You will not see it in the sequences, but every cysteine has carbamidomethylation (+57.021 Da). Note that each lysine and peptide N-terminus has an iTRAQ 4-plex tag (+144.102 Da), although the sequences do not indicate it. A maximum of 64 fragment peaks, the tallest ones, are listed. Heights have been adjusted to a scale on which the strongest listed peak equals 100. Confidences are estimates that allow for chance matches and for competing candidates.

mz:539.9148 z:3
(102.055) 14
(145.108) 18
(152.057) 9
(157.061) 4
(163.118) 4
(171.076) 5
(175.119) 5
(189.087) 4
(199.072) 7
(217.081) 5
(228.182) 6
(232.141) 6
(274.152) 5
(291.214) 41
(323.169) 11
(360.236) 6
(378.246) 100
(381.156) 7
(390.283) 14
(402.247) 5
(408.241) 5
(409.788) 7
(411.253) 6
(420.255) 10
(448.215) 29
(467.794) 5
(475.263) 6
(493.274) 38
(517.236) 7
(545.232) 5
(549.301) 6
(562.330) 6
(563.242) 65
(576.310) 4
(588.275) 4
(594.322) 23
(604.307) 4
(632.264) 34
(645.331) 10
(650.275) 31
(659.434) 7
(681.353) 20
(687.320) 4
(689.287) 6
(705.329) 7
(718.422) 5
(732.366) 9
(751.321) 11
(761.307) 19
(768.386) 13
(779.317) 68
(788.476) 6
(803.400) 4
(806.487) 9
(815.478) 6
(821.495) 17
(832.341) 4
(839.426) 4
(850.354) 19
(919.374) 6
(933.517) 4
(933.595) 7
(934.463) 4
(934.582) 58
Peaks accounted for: y1 +K at 291.214, y2 +S at 378.246, y3 +D at 493.274, y4 +T at 594.322, y5 +S at 681.353, y6 +S at 768.386, y7 +A at 839.426, b1 +S at 232.141, b3 +TD at 448.215, b4 +D at 563.242, b5 +S at 650.275, b6 +E at 779.317, b7 +A at 850.354, y2-H2O at 360.236, y3-H2O at 475.263, y4-H2O at 576.310, b4-H2O at 545.232, b5-H2O at 632.264, b6-H2O at 761.307, b7-H2O at 832.341, b8-H2O at 919.374, a6 at 751.321, internal ST-H2O at 171.076, internal ST at 189.087, internal TD-H2O at 199.072, internal TD at 217.081, Imm-E at 102.055, tag ion at 145.108
Best hit: STDDSEASSTDSK (prob. 99%)
Calculated mass: 1616.7257 Da
Bonds covered: 11 of 12
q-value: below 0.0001
Protein match: Cylicin-1 (Cylc1, A0A1B0GR13)
Taxon: Mus musculus
Measured neutral mass: 1616.723 Da

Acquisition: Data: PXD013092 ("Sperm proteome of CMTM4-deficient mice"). Source organism: Mus musculus. Sample conditions: material: sperm; itraq mix: Cmtm4 knockout and wild type. Digestion of the proteins employed trypsin. The measurements were made on Q Exactive.